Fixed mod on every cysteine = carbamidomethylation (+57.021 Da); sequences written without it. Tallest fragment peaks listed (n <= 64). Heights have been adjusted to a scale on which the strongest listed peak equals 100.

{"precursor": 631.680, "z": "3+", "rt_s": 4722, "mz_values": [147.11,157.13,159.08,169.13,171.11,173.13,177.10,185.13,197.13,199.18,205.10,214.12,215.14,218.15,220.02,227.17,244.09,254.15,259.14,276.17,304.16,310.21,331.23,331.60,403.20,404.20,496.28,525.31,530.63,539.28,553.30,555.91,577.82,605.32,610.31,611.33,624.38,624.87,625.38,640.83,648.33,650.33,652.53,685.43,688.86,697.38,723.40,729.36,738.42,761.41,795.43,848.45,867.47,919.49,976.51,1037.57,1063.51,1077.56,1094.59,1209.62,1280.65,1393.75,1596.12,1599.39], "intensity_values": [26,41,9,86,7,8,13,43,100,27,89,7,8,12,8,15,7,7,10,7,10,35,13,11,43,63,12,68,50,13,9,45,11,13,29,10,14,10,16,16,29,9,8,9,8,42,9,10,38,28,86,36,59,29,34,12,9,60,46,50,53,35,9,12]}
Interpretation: FGVPVIADGGIQ(+0.98)NVGHIAK, firm, 98%
Chemical formula: C86H137N23O25; Matched intensity: 65%; Backbone bonds with an ion: 14 of 18; Protein: Inosine-5'-monophosphate dehydrogenase 2 (IMPDH2, P12268); Residues: 357-375; Measured neutral mass: 1892.018 Da; Order not fixed by the main ion series: F1-G2, P4-V5, G10-I11, G15-H16
Peak labels: y1 at 147.11; y2 at 218.15; y3 at 331.23; y5 at 525.31; y6 at 624.38; y7 at 738.42; y8 at 867.47; y10 at 1037.57; y11 at 1094.59; y12 at 1209.62; y12 2+ at 605.32; y13 at 1280.65; y13 2+ at 640.83; y14 at 1393.75; y14 2+ at 697.38; y16 2+ at 795.43; b2 at 205.10; b3 at 304.16; y11-NH3 at 1077.56; y11-NH3 2+ at 539.28; y14-NH3 2+ at 688.86; a2 at 177.10; a3 at 276.17; int(IA-CO) at 157.13; int(VP-CO) at 169.13; int(GI) at 171.11; int(IA) at 185.13; int(VP) at 197.13; int(NV) at 214.12; int(Q(+0.98)N) at 244.09; int(GVP) at 254.15; int(PVI) at 310.21; int(PVIAD) at 496.28; int(PVIADG) at 553.30

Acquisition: The biological source of the sample is Homo sapiens. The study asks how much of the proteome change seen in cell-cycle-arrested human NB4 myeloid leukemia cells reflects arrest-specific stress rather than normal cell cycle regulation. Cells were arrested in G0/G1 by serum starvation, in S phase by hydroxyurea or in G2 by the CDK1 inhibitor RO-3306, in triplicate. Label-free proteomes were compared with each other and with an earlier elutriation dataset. Recorded for this sample: strain: NB4; material: cells; medium: RPMI-1640; method: label-free nanoLC-MS/MS, Q Exactive, Top10 HCD. The peptides result from digestion with trypsin. Frag. method: HCD.